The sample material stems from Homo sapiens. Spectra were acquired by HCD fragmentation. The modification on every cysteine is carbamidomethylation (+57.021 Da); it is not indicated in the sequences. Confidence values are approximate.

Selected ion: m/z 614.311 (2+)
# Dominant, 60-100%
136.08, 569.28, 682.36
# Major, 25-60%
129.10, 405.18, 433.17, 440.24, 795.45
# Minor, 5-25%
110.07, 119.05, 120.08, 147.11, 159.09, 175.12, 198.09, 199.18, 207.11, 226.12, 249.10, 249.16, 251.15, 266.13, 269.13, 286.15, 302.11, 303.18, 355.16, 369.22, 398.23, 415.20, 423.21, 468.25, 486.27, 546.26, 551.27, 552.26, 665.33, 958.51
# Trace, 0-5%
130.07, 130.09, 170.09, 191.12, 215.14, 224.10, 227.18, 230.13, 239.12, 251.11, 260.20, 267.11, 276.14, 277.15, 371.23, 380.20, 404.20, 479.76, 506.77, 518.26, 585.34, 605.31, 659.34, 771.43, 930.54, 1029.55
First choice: [Gln->pyro-Glu]-QSAYLIEHQR - 99%
Mods: cyclisation to pyroglutamate on the N-terminus
Explained intensity: 75%
Bond coverage: 8 of 9
Measured neutral mass: 1226.607 Da
Residues the ladder does not order: Q1-S2
Interpreted peaks:
110.07  imm(H)
136.08  imm(Y)
175.12  y1+
199.18  int(LI-CO)
227.18  int(LI)
239.12  int(EH-CO)
249.10  int(EH-H2O)
249.16  int(YL-CO)
266.13  int(HQ)
267.11  int(EH)
277.15  int(YL)
286.15  y2-NH3+
303.18  y2+
380.20  int(IEH)
398.23  y6++
405.18  a4+
423.21  y3-NH3+
433.17  b4+
440.24  y3+
479.76  y7++
506.77  y8-NH3++
518.26  a5+
546.26  b5+
551.27  y4-H2O+
552.26  y4-NH3+
569.28  y4+
659.34  b6+
665.33  y5-NH3+
682.36  y5+
795.45  y6+
958.51  y7+
1029.55  y8+